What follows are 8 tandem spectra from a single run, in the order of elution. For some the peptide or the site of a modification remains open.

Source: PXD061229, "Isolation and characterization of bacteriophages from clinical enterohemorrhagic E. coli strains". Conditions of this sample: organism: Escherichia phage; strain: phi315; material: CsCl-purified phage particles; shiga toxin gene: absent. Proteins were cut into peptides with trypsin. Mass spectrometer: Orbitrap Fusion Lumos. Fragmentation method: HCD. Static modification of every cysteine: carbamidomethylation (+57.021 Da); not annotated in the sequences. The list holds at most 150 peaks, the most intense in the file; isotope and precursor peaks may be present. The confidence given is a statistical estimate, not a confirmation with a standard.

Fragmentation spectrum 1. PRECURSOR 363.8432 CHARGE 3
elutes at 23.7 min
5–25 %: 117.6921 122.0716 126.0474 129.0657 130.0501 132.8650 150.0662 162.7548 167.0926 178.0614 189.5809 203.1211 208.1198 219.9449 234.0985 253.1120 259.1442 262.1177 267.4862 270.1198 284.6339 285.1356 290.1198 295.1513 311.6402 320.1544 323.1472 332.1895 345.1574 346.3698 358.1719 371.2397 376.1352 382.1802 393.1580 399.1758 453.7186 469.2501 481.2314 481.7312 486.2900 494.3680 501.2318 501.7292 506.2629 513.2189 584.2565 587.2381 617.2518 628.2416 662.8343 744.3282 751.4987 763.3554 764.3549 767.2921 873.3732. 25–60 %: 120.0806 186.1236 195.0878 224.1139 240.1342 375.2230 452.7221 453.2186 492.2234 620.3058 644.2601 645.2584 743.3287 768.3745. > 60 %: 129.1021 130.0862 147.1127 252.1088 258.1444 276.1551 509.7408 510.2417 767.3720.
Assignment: AGGHFNMVEK (0.99)
Modified residues: none | Calculated monoisotopic mass: 1088.5073 Da | Intensity explained: 64% | Precursor neutral mass: 1088.508 Da | Order not fixed by the main ion series: none
Fragment matches:
ion	m/z
y1-H2O	129.1021
y1	147.1127
y2-H2O	258.1444
y1-NH3	130.0862
y9++	509.7408
internal-GGH	252.1088
y2	276.1551
y6	767.3720
y9++ 13C	510.2417
y7++	452.7221
internal-GH	195.0878
imm F	120.0806
y5	620.3058
internal-FNMV	492.2234
y6 13C	768.3745
y3	375.2230
y8++	481.2314
internal-FNM	393.1580
y4	506.2629
b6	584.2565
internal-NMV	345.1574
internal-HF	285.1356
y9-NH3++	501.2318
b2	129.0657
y9-NH3++ 13C	501.7292
a4	295.1513
b8-NH3++	399.1758
internal-FN	262.1177
y8++ 13C	481.7312
internal-GH-CO	167.0926
b4	323.1472
internal-GGH 13C	253.1120

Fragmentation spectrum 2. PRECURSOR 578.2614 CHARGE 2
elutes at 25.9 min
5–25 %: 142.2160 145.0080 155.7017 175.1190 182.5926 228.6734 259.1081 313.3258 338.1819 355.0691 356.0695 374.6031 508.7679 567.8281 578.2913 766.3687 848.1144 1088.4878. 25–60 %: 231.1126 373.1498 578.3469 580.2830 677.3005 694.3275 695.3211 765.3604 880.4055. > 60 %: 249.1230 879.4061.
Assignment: EFNANQNYR (0.99)
Modified residues: none | Calculated monoisotopic mass: 1154.5105 Da | Intensity explained: 59% | Precursor neutral mass: 1154.508 Da | Order not fixed by the main ion series: E1-F2, Q6-N7
Fragment matches:
ion	m/z
y7	879.4061
a2	249.1230
y5	694.3275
y6	765.3604
b3-H2O	373.1498
y4	580.2830
y7 13C	880.4055
y5-NH3	677.3005
y1	175.1190
b2-H2O	259.1081
y6 13C	766.3687
y2	338.1819

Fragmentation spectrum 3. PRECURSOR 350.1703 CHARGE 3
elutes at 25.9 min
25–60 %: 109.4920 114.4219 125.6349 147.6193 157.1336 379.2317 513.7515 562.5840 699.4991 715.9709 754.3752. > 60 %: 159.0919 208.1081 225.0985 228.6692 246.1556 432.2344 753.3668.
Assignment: ASHFSSWAR (0.90)
Modified residues: none | Calculated monoisotopic mass: 1047.4886 Da | Intensity explained: 41% | Precursor neutral mass: 1047.489 Da | Order not fixed by the main ion series: A1-H3, F4-S6, A8-R9
Fragment matches:
ion	m/z
y3	432.2344
imm W	159.0919
y6	753.3668
y2	246.1556
y3-NH3++	208.1081
y6 13C	754.3752

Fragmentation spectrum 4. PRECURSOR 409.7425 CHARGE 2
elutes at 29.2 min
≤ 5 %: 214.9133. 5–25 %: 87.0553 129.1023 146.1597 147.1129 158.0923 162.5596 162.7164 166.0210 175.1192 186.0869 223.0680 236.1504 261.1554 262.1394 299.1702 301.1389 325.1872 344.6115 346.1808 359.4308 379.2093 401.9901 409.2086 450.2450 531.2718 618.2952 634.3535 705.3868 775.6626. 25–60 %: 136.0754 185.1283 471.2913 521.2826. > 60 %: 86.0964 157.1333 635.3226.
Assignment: unidentified
Precursor neutral mass: 817.470 Da

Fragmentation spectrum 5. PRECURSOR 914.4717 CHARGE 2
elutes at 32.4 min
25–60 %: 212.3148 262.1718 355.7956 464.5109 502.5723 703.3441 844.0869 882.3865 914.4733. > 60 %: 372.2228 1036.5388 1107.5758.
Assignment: GPQGPQGVAGPVGPAGEPGAK (0.60) or anything else (0.40)
Precursor neutral mass: 1826.929 Da
Fragment matches:
ion	m/z
y4	372.2228
y13	1107.5758
y12	1036.5388
prec++	914.4733
b8-H2O	703.3441

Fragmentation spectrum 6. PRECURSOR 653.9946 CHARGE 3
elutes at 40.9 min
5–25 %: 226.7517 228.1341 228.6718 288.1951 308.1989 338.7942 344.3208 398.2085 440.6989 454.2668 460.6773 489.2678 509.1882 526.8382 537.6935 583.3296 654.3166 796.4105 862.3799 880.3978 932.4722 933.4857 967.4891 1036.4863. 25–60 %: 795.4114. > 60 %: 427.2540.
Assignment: IM(ox)CRKHSVHDPFFAAK (0.55) or anything else (0.45)
Precursor neutral mass: 1958.962 Da
Fragment matches:
ion	m/z
y7	795.4114
y7++	398.2085
y7 13C	796.4105
y8	932.4722
y5	583.3296

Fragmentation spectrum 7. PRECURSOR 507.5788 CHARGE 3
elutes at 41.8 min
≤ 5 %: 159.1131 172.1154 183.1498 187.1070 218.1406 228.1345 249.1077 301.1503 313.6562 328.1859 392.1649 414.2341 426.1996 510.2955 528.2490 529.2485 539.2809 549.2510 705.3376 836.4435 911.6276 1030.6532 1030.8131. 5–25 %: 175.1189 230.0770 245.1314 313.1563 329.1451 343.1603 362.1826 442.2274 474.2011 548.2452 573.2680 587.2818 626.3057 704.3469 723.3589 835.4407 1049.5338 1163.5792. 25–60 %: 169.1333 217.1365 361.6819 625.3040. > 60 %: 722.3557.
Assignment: unidentified
Precursor neutral mass: 1519.715 Da

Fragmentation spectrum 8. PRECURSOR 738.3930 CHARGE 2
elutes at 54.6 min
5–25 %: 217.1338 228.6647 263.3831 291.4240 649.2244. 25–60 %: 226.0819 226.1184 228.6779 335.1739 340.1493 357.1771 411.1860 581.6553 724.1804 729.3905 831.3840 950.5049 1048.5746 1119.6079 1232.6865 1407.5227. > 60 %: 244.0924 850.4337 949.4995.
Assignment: QDLAVVSTLVDGMK (0.90)
Modified residues: none | Calculated monoisotopic mass: 1474.7701 Da | Intensity explained: 67% | Precursor neutral mass: 1474.771 Da | Order not fixed by the main ion series: Q1-D2, S7-D11, G12-K14
Fragment matches:
ion	m/z
y9	949.4995
y8	850.4337
b2	244.0924
b4-NH3	411.1860
y11	1119.6079
b3	357.1771
b3-NH3	340.1493
y9 13C	950.5049
y12	1232.6865
y10	1048.5746
prec-H2O++	729.3905
b2-H2O	226.0819
y3	335.1739